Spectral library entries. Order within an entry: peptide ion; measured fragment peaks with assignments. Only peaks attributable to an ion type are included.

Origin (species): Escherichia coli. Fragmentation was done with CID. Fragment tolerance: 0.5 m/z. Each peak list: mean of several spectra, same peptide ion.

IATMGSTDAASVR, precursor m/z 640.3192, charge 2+
268.30 4 b3-H2O
286.20 9 b3
361.30 16 y3
399.30 5 b4-H2O
417.30 3 b4
432.30 10 y4
456.30 6 b5-H2O
474.30 3 b5
503.30 19 y5
504.30 4 y5 iso1
539.30 61 y11-H2O++
543.20 6 b6-H2O
548.30 43 y11++
574.90 15 y12-H2O++
583.80 5 y12++
600.30 3 y6-H2O
618.40 8 y6
719.40 20 y7
720.40 5 y7 iso1
777.40 5 b8
806.40 36 y8
807.40 13 y8 iso1
845.50 9 y9-H2O
848.40 3 b9
863.40 100 y9
864.40 33 y9 iso1
901.40 5 b10-H2O
919.50 5 b10
994.40 22 y10
995.40 9 y10 iso1
1095.50 14 y11
1096.40 8 y11 iso1
Confidence in the match: near certain

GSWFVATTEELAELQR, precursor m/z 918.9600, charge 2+
416.30 32 y3
417.30 12 y3 iso1
528.20 11 y4-NH3
545.20 100 y4
546.20 36 y4 iso1
559.20 9 b5-H2O
577.20 11 b5
616.30 52 y5
617.20 21 y5 iso1
630.30 8 b6-H2O
729.40 20 y6
730.30 10 y6 iso1
832.40 20 b8-H2O
833.30 8 b8-H2O iso1
961.30 18 b9-H2O
987.60 30 y8
988.60 18 y8 iso1
1088.40 25 y9
1089.40 21 y9 iso1
1108.40 11 b10
1189.50 30 y10
1190.60 18 y10 iso1
1203.40 18 b11-H2O
1204.40 9 b11-H2O iso1
1221.50 26 b11
1222.50 15 b11 iso1
1260.50 41 y11
1261.60 21 y11 iso1
1292.40 68 b12
1293.40 34 b12 iso1
1359.70 9 y12
1360.80 8 y12 iso1
1403.50 13 b13-H2O
1404.50 9 b13-H2O iso1
1421.60 35 b13
1422.60 19 b13 iso1
1662.70 19 b15
1663.50 21 b15 iso1
Confidence in the match: near certain

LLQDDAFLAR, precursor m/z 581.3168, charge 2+
199.20 8 a2
227.20 12 b2
246.20 23 y2
355.20 8 b3
359.40 29 y3
360.30 5 y3 iso1
459.40 82 y8-H2O++
468.40 96 y8++
470.40 8 b4
506.50 33 y4
507.50 11 y4 iso1
524.90 19 y9++
572.50 17 p-H2O++
656.40 8 b6
692.50 20 y6
693.50 7 y6 iso1
807.40 74 y7
808.50 24 y7 iso1
916.40 9 b8
918.50 12 y8-NH3
919.50 5 y8-NH3 iso1
935.60 100 y8
936.40 45 y8 iso1
987.50 7 b9
Confidence in the match: near certain

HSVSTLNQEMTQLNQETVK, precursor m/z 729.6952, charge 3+
347.30 10 y3
476.30 25 y4
498.80 22 b9++
564.40 9 b10++
596.80 14 y10++
604.30 18 y5
615.20 7 b11++
625.40 9 b6
661.00 16 y11++
701.40 29 y6-NH3
702.40 13 y6-NH3 iso1
735.50 23 b13++
782.00 7 y13++
792.30 11 b14++
814.50 10 y7-NH3
831.40 68 y7
856.60 57 b15++
867.50 18 b8
921.10 47 b16++
959.50 22 y8
960.60 9 y8 iso1
971.80 21 b17++
996.40 28 b9
997.60 15 b9 iso1
1012.20 55 b18-H2O++
1021.10 100 b18++
1060.60 19 y9
1061.50 9 y9 iso1
1127.40 22 b10
1174.50 8 y10-NH3
Confidence in the match: near certain